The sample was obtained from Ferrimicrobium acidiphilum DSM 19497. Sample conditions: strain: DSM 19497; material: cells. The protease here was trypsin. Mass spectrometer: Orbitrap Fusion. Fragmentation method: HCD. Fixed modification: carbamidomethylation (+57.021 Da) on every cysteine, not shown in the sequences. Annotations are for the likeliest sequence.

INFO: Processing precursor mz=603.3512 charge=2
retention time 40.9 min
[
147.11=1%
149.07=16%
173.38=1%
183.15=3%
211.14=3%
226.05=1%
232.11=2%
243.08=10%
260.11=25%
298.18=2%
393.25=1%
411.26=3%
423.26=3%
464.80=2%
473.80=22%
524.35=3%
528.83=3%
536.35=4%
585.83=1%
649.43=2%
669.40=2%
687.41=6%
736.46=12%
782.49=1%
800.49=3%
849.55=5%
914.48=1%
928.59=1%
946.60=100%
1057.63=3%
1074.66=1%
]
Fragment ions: y1+ (147.11) | y3+ (423.26) | y4+ (536.35) | y5+ (649.43) | y6+ (736.46) | y7+ (849.55) | y8+ (946.60) | y8++ (473.80) | y9+ (1074.66) | b2+ (260.11) | y8-H2O+ (928.59) | y8-H2O++ (464.80) | y9-NH3+ (1057.63) | y9-H2O++ (528.83) | b2-NH3+ (243.08) | a2+ (232.11) | internal PL-CO (183.15) | internal PL (211.14) | internal PLS (298.18) | internal PLSI (411.26) | internal PLSII (524.35) | internal PLSIIY (687.41)
Suggested sequence: MQPLSIIYLK
How sure: confident, 99%
Modified residues: none
Explained intensity: 88%
Neutral mass: 1204.688 Da